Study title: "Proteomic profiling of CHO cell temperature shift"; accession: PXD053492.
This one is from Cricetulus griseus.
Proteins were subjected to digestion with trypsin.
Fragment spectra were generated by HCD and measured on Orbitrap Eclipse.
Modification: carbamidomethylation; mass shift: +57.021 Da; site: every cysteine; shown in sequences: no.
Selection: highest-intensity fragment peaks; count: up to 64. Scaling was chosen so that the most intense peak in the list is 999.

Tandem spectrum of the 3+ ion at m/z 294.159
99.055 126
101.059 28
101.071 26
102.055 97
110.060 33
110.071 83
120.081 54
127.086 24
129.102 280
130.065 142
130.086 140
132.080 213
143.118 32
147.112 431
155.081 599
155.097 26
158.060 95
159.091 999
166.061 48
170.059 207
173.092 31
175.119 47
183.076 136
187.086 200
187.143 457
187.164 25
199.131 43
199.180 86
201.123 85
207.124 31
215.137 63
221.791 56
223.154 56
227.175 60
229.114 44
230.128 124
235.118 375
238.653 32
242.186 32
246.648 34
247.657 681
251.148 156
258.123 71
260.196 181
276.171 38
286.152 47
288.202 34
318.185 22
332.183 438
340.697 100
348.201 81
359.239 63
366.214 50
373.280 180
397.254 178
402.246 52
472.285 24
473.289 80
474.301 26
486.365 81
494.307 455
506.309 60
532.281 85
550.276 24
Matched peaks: a1 (102.055), imm H (110.071), y1-H2O (129.102), y1-NH3 (130.086), y1 (147.112), imm W (159.091), a2 (173.092), b2-H2O (183.076), y3++ (199.131), int PH-CO (207.124), int AW-CO (230.128), int PH (235.118), y2-H2O (242.186), y4++ (247.657), y6+++ (251.148), int AW (258.123), y2 (260.196), y5-NH3++ (332.183), y5++ (340.697), int PHI (348.201), y3 (397.254), y4 (494.307)
Top candidate: EAWPHIK
Probability correct: 99%
PTMs: none; Molecular formula: C42H61N11O10; Intensity explained: 58%; Cleavages seen: 6 of 6; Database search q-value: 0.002; Precursor neutral mass: 879.455 Da; Order not shown by the fragments: none